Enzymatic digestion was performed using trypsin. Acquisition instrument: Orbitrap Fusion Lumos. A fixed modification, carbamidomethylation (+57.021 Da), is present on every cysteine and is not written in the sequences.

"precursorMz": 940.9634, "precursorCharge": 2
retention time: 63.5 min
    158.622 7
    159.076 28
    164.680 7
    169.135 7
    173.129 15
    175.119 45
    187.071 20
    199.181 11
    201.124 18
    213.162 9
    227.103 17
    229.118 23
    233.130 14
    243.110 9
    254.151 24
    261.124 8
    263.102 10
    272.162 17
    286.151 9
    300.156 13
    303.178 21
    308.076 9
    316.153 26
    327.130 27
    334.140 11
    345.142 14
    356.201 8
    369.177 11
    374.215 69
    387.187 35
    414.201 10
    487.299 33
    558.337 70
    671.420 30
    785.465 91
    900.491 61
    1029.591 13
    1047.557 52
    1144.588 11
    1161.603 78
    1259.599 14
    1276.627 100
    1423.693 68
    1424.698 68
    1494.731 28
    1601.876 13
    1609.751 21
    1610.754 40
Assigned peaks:
175.119,y1+
303.178,y2+
374.215,y3+
487.299,y4+
558.337,y5+
671.420,y6+
785.465,y7+
900.491,y8+
1047.557,y9+
1161.603,y10+
1276.627,y11+
1423.693,y12+
1494.731,y13+
1609.751,y14+
159.076,b2+
272.162,b3+
387.187,b4+
286.151,y2-NH3+
1259.599,y11-NH3+
254.151,b3-H2O+
369.177,b4-H2O+
173.129,SI-CO internal
187.071,DA internal
201.124,SI internal
229.118,ID internal
263.102,FD internal
300.156,IDA internal
316.153,SID internal
334.140,DAF internal
414.201,DNIA internal
1424.698,y12+ M+1
1610.754,y14+ M+1
Rank 1: ASIDAFDNFDNIALAQR (confidence 0.99)
Formula: C82H125N23O28
Monoisotopic mass: 1879.9064 Da
Precursor mass error: +3.1 ppm
Intensity explained: 86%
Backbone bonds with an ion: 15 of 16
Observed mass: 1879.912 Da